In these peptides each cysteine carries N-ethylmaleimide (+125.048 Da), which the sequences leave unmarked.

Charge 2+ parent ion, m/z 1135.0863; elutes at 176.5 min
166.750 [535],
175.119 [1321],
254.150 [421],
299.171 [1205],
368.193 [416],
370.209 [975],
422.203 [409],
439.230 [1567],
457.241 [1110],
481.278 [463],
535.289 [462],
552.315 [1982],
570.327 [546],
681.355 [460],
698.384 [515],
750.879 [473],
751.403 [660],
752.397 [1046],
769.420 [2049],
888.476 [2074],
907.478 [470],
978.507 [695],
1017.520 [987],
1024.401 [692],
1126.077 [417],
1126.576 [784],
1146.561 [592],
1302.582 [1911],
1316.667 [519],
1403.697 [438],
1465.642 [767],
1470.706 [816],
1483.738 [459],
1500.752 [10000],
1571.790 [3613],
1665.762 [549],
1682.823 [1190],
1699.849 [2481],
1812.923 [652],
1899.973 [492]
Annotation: 175.12 y1 +R, 888.48 y6, 1017.52 y7 +E, 1146.56 y8 +E, 1316.67 y10 +GL, 1403.70 y11 +S, 1500.75 y12 +P, 750.88 y12++, 1571.79 y13 +A, 1699.85 y14 +Q, 1812.92 y15 +I, 1899.97 y16 +S, 299.17 b3 +ALN, 370.21 b4 +A, 457.24 b5 +S, 570.33 b6 +I, 698.38 b7 +Q, 769.42 b8 +A, 1483.74 y12-NH3, 1682.82 y14-NH3, 439.23 b5-H2O, 552.32 b6-H2O, 681.36 b7-NH3, 751.40 b8-H2O, 752.40 b8-NH3, 1126.08 parent-H2O++, 1126.58 parent-NH3++
Interpretation: ALNASIQAPSGLEEPCFLKR
Estimated confidence: near certain, 99%
Not ruled out: none
Modified residues: only the fixed ones
Calculated mass: 2268.1573 Da
Matched intensity: 82%
Bond coverage: 12 of 19
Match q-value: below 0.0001
Residues whose order the peaks leave open: A1-N3, G11-L12, P15-K19

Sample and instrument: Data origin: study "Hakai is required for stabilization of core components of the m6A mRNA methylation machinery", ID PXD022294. The sample under study is from Drosophila melanogaster. Sample details: strain: S2R+; material: cells; genotype: control knockdown (lacZ dsRNA). The protein sample was treated with trypsin for digestion. Tandem mass spectra were obtained on Q Exactive Plus by means of HCD fragmentation.